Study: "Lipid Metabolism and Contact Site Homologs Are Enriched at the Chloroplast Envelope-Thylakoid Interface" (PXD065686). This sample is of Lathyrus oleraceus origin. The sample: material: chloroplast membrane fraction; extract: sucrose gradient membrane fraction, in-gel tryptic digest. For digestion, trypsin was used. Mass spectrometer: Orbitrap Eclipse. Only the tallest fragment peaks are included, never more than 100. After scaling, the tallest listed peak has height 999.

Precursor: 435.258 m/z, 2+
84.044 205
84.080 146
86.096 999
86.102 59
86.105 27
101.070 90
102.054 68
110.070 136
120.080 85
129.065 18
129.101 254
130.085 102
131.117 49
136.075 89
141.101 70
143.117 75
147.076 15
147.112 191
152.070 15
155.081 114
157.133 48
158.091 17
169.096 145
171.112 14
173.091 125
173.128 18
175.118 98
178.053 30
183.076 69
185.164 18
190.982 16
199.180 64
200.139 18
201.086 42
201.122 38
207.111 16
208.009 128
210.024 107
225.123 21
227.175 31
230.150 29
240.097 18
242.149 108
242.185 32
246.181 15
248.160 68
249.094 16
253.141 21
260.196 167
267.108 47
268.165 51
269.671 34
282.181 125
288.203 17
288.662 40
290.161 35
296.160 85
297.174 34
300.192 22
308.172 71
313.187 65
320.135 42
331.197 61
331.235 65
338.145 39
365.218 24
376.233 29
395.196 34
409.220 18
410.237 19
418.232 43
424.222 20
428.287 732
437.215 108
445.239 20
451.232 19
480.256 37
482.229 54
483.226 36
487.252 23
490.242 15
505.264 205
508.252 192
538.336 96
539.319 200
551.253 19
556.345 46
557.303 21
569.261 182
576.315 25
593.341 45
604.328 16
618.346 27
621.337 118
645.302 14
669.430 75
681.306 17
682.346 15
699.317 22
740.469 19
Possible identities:
1. EALQPALK, probability 99%
Monoisotopic mass: 868.5018 Da | Explained intensity: 51% | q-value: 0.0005 | Protein match: Protein ACTIVITY OF BC1 COMPLEX KINASE 3 (KIW84_076374, A0A9D4VY11) | Residues: 563-570 | Protein's organism: Pisum sativum | Neutral mass: 868.501 Da | Stretches of unproven order: none
Fragment matches:
84.044,immonium E-H2O
84.080,immonium K-NH3
86.096,immonium L/I
101.070,immonium Q
102.054,a1
129.101,y1-H2O
130.085,y1-NH3
147.112,y1
173.091,a2
183.076,b2-H2O
201.086,b2
242.185,y2-H2O
260.196,y2
282.181,PAL internal
296.160,b3-H2O
313.187,ALQ internal
331.235,y3
410.237,ALQP internal
424.222,b4-H2O
428.287,y4
539.319,y5-NH3
556.345,y5
669.430,y6
740.469,y7